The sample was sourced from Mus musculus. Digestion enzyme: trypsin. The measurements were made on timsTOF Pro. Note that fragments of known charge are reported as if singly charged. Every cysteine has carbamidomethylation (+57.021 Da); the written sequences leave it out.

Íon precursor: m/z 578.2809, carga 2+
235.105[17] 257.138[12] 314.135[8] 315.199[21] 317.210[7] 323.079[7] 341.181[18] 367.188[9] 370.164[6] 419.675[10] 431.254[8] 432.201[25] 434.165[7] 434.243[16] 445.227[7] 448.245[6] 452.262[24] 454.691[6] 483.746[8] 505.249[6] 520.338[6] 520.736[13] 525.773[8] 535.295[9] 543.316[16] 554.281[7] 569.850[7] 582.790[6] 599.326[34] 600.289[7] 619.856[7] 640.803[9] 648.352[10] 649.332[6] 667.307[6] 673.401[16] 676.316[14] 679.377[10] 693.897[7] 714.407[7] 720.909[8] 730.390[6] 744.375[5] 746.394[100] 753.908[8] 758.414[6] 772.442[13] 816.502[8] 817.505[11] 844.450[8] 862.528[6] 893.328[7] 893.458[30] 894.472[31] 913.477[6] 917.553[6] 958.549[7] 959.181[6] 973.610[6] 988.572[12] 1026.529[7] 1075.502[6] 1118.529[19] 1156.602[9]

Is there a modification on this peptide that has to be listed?
No modifications to list.

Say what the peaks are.
746.394 = y6, 599.326 = y5, 893.458 = y7, 432.201 = FFH internal, 452.262 = y4, 315.199 = y3, 235.105 = a2

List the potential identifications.
1) DFFFFHPAK 0.99

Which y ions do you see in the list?
y3, y4, y5, y6 and y7.